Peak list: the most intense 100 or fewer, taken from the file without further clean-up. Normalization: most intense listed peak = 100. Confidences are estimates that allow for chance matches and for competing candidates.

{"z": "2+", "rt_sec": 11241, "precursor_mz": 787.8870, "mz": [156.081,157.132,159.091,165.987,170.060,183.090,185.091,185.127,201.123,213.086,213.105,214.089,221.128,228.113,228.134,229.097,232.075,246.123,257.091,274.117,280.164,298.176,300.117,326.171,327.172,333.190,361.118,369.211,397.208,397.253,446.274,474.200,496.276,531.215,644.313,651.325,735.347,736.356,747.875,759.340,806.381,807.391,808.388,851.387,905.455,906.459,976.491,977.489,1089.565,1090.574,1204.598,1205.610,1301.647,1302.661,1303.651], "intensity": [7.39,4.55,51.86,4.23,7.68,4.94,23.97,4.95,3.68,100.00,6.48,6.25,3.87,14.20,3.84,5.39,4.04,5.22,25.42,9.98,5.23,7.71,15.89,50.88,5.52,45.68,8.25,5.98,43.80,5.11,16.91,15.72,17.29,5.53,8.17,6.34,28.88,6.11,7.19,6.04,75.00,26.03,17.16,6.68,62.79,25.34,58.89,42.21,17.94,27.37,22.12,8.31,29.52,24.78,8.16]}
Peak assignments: {"333.190": "y2 +WK", "446.274": "y3 +L", "735.347": "y5 +C[Carbamidomethyl]E", "806.381": "y6 +A", "905.455": "y7 +V", "976.491": "y8 +A", "1089.565": "y9 +L", "1204.598": "y10 +D", "1301.647": "y11 +P", "651.325": "y11^2", "274.117": "b2 +WS", "246.123": "a2", "157.132": "int. LA-28", "185.091": "int. SP", "185.127": "int. LA", "213.086": "int. PD", "232.075": "int. AC[Carbamidomethyl]", "300.117": "int. SPD", "326.171": "int. PDL", "361.118": "int. AC[Carbamidomethyl]E", "397.208": "int. PDLA", "474.200": "int. AC[Carbamidomethyl]EL", "496.276": "int. PDLAV", "159.091": "W immonium", "214.089": "int. PD isotope", "327.172": "int. PDL isotope", "736.356": "y5 isotope", "807.391": "y6 isotope", "808.388": "y6 2nd isotope", "906.459": "y7 isotope", "977.489": "y8 isotope", "1205.610": "y10 isotope", "1302.661": "y11 isotope"}
Putative peptide: WSPDLAVAC[Carbamidomethyl]ELWK
How sure: confident, 99%
Other candidates: none found
PTMs: carbamidomethylation on C9; Elemental formula: C73H107N17O20S; Monoisotopic mass: 1573.7599 Da; Intensity explained: 83%; Bond coverage: 9 of 12; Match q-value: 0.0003; Observed mass: 1573.759 Da; Order not shown by the fragments: W1-S2, C9-E10, W12-K13

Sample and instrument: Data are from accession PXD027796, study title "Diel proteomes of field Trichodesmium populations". Sample conditions: organism: Trichodesmium; material: colonies of mixed morphology; setting: open ocean surface, subtropical Atlantic; extract: SDS protein extract, tryptic digest. Proteins were proteolysed with trypsin. Instrument | Q Exactive HF.